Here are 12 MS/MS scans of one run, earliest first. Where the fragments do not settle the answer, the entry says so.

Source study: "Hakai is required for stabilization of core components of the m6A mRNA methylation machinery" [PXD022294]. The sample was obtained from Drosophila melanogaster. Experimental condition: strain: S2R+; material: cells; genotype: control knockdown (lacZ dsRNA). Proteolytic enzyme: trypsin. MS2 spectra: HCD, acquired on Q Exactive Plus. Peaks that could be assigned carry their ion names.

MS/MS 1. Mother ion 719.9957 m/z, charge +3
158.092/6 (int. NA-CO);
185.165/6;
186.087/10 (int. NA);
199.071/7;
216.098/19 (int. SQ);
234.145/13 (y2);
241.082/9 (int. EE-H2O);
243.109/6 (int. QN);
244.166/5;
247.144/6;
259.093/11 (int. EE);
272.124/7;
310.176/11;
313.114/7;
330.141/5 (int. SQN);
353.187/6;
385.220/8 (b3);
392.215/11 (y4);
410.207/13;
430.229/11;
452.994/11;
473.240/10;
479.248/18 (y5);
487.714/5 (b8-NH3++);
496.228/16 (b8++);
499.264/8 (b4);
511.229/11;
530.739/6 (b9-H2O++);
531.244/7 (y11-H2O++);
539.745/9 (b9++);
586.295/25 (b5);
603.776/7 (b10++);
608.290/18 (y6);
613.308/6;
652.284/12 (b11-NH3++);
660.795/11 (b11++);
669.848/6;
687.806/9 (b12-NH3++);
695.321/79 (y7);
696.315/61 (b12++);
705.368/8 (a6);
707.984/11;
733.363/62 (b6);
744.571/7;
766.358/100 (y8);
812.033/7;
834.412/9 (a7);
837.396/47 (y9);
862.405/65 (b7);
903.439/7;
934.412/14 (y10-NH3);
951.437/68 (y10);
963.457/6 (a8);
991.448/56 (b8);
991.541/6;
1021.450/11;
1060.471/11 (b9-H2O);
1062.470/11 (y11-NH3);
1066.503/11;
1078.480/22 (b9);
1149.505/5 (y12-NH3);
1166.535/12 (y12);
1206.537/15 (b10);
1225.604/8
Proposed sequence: RLDNSFEESQNAASESSASK via the M+1 peak
Conf.: 99%
Matched intensity: 82%
Backbone bonds with an ion: 15 of 19
Taxon: Drosophila melanogaster

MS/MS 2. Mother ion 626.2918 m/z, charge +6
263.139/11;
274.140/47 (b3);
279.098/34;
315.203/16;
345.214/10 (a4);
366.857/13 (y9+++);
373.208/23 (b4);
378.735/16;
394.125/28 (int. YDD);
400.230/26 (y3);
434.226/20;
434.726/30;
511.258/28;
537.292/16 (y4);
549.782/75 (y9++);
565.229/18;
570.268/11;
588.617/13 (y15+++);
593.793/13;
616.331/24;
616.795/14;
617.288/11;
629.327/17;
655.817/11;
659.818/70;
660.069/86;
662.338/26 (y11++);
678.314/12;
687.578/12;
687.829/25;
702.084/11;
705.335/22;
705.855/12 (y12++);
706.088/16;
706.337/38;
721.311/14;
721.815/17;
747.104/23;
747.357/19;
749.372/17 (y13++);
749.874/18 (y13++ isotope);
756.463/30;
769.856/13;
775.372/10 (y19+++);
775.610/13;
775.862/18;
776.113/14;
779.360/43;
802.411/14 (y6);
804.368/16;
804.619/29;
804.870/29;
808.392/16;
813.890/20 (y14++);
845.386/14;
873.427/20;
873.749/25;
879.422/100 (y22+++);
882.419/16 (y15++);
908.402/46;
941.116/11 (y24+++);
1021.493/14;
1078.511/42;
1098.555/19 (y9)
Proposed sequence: SSVVYDDYGQPTNHFYLHESSPQPQAHQHPQR via the M+3 peak
Conf.: 75%
Runners-up: SSVVYDDYGQPTN[+0.9840]HFYLHESSPQPQAHQHPQR via the M+2 peak - 10%
The 1 Da shift has two readings: isotope or deamidation.

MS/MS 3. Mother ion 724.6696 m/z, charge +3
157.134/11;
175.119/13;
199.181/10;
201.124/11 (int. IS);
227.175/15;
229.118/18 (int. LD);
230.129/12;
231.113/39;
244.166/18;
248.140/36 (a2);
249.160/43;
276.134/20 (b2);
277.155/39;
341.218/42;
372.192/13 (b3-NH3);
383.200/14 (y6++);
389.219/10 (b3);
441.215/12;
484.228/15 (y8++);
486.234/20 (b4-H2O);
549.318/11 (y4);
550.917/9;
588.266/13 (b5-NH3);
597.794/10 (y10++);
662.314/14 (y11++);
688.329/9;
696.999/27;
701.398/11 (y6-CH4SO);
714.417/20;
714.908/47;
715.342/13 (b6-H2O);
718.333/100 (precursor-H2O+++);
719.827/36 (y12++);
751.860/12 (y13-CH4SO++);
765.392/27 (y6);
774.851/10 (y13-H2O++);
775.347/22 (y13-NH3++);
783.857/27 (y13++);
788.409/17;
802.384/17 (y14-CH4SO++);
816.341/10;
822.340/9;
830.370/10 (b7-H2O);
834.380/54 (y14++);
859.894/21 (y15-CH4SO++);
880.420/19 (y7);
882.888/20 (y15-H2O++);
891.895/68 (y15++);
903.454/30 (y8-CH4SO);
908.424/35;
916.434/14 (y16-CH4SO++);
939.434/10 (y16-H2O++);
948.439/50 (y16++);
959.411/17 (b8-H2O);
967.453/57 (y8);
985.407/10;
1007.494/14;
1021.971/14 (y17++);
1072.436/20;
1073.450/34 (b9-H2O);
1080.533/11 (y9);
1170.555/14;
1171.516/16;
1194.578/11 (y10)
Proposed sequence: QFLDTQDENISDSEVM[+15.9949]RK via the M+1 peak
Conf.: 99%
Matched intensity: 64%
Backbone bonds with an ion: 13 of 17
Taxon: Drosophila melanogaster

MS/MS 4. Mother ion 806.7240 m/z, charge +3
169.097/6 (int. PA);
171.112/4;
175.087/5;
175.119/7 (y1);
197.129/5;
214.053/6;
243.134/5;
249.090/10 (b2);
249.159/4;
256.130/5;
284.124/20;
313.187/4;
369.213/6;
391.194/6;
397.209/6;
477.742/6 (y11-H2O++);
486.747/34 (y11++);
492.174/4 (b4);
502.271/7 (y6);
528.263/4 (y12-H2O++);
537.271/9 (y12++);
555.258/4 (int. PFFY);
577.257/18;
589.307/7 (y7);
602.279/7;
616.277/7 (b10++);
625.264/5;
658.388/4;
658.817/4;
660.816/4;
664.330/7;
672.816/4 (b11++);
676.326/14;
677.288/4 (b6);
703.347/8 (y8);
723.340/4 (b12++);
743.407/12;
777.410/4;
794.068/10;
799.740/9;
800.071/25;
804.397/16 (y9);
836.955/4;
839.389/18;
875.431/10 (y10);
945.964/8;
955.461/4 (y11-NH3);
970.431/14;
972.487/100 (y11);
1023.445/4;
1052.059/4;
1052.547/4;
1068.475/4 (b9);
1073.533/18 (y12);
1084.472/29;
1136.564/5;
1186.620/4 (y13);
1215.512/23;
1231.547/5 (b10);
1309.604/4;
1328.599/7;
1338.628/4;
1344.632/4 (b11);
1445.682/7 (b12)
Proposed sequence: TM[+15.9949]QDGKPFFYLTPATNSGAAGAR via the M+1 peak
Conf.: 99%
Matched intensity: 48%
Backbone bonds with an ion: 13 of 22

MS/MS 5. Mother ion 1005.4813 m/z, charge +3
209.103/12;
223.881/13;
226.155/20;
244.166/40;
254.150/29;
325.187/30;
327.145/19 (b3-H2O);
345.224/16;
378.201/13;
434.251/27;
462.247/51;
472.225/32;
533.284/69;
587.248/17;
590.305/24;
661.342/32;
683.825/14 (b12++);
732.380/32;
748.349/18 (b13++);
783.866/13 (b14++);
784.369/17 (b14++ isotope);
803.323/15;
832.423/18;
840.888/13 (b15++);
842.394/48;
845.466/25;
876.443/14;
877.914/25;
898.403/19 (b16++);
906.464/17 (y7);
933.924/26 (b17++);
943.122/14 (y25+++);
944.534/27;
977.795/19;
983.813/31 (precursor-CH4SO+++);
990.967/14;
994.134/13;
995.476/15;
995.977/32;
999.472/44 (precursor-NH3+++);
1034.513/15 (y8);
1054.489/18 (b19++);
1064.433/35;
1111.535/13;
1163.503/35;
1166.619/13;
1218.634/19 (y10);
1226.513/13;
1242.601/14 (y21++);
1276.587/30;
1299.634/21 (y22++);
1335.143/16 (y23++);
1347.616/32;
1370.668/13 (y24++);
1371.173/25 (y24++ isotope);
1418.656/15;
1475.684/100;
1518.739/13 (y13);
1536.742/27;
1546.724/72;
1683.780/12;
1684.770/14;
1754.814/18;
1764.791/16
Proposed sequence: WSAANSDVERLHEANDALQLEM[+15.9949]EQLK via the M+1 peak
Conf.: 90%
Matched intensity: 25%
Backbone bonds with an ion: 13 of 25
Taxon: Drosophila melanogaster

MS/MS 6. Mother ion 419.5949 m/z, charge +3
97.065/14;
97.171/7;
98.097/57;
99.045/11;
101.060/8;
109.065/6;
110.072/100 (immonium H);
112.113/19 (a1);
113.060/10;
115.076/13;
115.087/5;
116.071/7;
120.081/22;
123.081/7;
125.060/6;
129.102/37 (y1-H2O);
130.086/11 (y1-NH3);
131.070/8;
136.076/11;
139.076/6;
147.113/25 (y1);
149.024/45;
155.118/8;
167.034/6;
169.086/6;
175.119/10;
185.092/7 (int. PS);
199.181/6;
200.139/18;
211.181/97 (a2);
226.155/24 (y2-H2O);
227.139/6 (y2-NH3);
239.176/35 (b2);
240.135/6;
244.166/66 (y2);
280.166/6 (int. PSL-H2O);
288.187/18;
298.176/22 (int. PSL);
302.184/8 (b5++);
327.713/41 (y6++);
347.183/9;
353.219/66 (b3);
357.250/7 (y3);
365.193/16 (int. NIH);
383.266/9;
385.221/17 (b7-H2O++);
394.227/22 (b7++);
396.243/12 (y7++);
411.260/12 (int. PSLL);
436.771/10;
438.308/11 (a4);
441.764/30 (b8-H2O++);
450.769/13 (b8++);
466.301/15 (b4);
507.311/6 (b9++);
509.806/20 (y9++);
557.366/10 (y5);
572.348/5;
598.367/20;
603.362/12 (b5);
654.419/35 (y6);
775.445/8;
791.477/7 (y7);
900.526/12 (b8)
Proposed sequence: [+26.0157]-LVNIHPSLLPK
Conf.: 75%

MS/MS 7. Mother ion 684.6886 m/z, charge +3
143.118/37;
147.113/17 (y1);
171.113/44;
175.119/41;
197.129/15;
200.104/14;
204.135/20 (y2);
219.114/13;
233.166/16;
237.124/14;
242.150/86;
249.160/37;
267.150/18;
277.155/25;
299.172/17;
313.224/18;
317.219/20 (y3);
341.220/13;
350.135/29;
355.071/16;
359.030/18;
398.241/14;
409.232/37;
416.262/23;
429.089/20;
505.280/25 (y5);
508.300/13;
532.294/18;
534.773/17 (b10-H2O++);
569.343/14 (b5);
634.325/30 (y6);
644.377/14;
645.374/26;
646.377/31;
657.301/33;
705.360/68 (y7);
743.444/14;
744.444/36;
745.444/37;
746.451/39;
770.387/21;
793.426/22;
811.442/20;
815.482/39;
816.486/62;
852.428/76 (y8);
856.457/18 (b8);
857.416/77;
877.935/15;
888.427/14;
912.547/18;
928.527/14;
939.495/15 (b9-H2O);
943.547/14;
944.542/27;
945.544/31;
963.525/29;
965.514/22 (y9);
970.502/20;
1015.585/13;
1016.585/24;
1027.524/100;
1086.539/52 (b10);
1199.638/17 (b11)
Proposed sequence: KVNQVTADTELFAEGMLGK via the M+1 peak
Conf.: 99%
Matched intensity: 23%
Backbone bonds with an ion: 10 of 18
Taxon: Drosophila melanogaster

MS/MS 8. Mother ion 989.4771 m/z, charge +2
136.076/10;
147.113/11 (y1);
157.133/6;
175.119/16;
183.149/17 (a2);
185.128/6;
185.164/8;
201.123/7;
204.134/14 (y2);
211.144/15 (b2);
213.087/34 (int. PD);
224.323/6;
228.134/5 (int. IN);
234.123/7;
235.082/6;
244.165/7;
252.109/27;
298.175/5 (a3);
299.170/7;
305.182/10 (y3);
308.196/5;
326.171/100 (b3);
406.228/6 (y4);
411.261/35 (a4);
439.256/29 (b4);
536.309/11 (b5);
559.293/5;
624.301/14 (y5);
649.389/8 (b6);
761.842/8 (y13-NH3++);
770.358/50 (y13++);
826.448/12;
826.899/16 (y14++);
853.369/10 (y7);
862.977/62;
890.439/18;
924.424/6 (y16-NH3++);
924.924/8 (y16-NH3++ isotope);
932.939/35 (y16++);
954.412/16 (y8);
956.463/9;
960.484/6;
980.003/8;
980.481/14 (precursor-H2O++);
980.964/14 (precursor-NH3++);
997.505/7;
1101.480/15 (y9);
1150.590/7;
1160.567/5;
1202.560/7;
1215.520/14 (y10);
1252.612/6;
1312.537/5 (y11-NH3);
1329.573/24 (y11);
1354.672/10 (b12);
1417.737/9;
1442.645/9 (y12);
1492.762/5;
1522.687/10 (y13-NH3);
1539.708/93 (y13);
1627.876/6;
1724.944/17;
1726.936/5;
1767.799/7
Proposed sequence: IPDLPINNFTNDW[+31.9898]TTGK
Conf.: 90%
Matched intensity: 68%
Backbone bonds with an ion: 15 of 16
Taxon: Drosophila melanogaster

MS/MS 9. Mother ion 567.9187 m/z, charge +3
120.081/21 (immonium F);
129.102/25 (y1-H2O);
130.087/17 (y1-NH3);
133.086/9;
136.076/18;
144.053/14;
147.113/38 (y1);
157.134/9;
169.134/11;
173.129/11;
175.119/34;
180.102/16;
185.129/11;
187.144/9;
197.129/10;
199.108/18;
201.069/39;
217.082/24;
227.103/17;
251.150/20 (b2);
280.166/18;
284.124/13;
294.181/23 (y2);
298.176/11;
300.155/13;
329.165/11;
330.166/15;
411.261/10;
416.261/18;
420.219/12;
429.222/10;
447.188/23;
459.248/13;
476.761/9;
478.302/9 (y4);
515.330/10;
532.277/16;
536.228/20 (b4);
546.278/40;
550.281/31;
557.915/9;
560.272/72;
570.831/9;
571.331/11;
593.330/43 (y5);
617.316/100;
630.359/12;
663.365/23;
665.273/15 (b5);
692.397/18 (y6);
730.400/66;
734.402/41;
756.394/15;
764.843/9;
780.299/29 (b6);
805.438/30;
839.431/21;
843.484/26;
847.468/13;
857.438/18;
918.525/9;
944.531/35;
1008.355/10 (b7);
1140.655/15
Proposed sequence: HLGC[+125.0477]EDC[+125.0477]VDALFK via the M+2 peak
Conf.: 90%
Matched intensity: 21%
Backbone bonds with an ion: 9 of 12
Taxon: Drosophila melanogaster

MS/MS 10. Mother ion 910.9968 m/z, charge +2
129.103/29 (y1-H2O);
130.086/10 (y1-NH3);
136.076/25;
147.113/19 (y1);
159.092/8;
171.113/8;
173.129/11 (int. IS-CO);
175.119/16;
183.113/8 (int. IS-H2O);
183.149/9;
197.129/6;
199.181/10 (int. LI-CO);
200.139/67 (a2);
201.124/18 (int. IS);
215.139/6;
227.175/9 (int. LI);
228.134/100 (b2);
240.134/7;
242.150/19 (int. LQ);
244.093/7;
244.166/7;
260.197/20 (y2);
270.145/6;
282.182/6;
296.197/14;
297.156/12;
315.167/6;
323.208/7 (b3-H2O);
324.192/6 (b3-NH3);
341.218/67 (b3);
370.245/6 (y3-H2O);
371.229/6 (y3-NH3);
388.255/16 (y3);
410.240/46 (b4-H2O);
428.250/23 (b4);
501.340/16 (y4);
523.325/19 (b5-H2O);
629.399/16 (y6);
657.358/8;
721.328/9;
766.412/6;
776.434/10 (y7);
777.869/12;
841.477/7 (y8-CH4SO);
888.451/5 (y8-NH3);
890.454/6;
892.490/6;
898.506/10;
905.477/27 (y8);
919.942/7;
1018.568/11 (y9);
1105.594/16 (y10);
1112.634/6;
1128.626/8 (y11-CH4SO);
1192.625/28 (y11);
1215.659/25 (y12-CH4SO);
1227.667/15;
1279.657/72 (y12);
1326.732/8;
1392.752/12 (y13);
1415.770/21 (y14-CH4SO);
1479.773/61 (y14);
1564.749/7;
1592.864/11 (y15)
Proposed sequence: NLISISSSLEM[+15.9949]GALQLK via the M+1 peak
Conf.: 99%
Matched intensity: 78%
Backbone bonds with an ion: 14 of 16
Taxon: Drosophila melanogaster

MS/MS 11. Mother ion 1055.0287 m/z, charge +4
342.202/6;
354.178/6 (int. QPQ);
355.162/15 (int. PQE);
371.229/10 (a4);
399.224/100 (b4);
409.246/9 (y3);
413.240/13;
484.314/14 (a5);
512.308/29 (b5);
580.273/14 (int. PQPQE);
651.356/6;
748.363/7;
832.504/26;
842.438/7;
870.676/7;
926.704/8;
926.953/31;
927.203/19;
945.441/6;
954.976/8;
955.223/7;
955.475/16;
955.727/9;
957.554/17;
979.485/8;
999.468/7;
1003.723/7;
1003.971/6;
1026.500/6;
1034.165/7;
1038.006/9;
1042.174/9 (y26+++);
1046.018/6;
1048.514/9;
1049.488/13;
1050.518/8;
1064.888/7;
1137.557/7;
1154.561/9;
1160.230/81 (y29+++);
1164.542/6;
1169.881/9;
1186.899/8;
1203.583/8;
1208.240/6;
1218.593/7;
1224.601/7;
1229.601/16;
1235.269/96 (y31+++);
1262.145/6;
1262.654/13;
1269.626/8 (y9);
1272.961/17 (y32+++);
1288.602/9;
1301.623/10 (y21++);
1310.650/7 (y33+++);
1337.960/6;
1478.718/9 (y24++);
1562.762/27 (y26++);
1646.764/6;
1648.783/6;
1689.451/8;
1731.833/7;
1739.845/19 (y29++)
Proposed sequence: DAVLLPQPQEPAPEKPVSSTKDEINFDFEKC[+125.0477]LDYVK via the M+2 peak
Conf.: 90%
Matched intensity: 53%
Backbone bonds with an ion: 9 of 35
Taxon: Drosophila melanogaster

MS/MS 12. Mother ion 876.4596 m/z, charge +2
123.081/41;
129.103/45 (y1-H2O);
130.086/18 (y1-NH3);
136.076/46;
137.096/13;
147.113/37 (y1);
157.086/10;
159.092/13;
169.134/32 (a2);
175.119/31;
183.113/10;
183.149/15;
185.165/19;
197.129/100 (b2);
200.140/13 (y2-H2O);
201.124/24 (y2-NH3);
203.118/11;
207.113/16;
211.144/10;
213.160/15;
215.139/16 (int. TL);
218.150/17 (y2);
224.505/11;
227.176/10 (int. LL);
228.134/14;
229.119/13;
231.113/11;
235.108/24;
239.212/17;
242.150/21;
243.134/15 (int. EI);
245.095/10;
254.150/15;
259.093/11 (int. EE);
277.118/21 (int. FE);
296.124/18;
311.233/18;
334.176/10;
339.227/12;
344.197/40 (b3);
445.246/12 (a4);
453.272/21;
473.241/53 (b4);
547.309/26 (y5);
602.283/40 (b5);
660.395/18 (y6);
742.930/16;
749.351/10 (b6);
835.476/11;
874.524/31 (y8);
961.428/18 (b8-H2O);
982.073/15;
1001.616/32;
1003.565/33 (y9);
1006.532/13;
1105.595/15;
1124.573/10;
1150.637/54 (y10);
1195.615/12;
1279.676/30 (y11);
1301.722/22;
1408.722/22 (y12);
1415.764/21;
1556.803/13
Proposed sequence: [+26.0157]-LGFEEFETLLSEIAK
Conf.: 90%
Matched intensity: 53%
Backbone bonds with an ion: 10 of 14
Taxon: Drosophila melanogaster